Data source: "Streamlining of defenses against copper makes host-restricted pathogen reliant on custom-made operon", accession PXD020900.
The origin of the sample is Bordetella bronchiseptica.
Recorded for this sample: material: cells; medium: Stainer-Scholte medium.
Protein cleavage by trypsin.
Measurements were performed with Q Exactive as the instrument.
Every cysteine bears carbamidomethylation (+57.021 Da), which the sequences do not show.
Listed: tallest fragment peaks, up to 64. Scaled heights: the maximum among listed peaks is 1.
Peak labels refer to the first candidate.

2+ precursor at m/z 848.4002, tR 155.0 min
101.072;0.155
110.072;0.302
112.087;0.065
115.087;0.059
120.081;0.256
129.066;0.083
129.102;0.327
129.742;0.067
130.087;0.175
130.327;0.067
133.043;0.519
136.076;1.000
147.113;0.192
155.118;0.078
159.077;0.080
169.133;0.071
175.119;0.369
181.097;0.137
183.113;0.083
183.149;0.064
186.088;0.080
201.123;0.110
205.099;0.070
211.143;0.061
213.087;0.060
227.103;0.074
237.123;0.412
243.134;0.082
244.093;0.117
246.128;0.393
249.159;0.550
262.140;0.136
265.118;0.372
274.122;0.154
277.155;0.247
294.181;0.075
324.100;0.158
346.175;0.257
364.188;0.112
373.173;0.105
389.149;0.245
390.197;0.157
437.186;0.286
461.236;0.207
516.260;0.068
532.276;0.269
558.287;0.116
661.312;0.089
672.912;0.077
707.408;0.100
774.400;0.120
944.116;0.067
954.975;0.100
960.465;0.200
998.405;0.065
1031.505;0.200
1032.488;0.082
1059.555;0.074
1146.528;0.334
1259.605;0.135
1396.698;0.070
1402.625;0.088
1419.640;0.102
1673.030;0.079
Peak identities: y1 (147.113); y2 (262.140); y3 (390.197); y4 (461.236); y5 (532.276); y6 (661.312); y7 (774.400); y9 (960.465); y10 (1031.505); y11 (1146.528); y12 (1259.605); y13 (1419.640); b2 (277.155); b3 (437.186); y1-H2O (129.102); y1-NH3 (130.087); y3-NH3 (373.173); y13-NH3 (1402.625); a2 (249.159); internal AG (129.066); internal EL (243.134); internal QD (244.093); internal CL-CO (246.128); internal CL (274.122); internal YC (324.100); internal CLD (389.149); Q immonium (101.072); C(cam) immonium (133.043); Y immonium (136.076)
Putative peptide: IYCLDAGELEAAQDK
Estimated confidence: 99%
Calculated mass: 1694.7822 Da | Precursor error: +2.2 ppm | Intensity explained: 61% | Bonds covered: 12 of 14 | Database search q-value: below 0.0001 | Species: Bordetella bronchiseptica | Precursor neutral mass: 1694.786 Da | Stretches of unproven order: I1-Y2, G7-E8